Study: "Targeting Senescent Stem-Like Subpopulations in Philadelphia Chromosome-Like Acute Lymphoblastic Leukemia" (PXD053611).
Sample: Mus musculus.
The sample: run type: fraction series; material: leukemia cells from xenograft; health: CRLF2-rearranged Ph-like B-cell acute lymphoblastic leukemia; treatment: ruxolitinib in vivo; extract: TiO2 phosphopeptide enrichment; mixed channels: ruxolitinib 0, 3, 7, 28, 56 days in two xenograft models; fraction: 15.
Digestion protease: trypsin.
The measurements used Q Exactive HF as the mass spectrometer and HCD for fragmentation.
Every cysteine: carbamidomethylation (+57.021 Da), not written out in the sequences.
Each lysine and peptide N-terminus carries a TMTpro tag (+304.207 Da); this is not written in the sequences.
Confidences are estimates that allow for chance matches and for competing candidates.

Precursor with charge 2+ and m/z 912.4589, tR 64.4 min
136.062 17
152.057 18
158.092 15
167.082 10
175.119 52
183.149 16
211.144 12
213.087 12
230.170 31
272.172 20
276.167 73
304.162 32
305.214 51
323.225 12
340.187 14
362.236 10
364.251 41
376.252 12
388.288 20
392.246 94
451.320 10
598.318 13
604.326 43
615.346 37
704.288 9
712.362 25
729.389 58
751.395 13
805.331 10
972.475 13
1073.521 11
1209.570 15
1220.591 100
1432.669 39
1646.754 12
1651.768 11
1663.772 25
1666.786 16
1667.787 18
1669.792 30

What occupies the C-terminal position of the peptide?
The residue is arginine (R).

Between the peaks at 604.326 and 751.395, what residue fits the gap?
The difference is 147.069, which corresponds to phenylalanine (F), residue mass 147.068.

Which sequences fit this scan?
1. SPDFTNENPLETR (prob. 0.99)

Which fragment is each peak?
175.119,y1
276.167,y2
615.346,y5
729.389,y6
972.475,y8
1073.521,y9
1220.591,y10
1432.669,y12
392.246,b1
604.326,b3
751.395,b4
1209.570,b8
158.092,y1-NH3
598.318,y5-NH3
712.362,y6-NH3
364.251,a1
183.149,PL-CO internal
211.144,PL internal
213.087,PD internal
340.187,PLE internal
704.288,PDFTNE internal
305.214,tag ion

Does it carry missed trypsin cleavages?
There are none.

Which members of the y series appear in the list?
y1, y2, y5, y6, y8, y9, y10 and y12.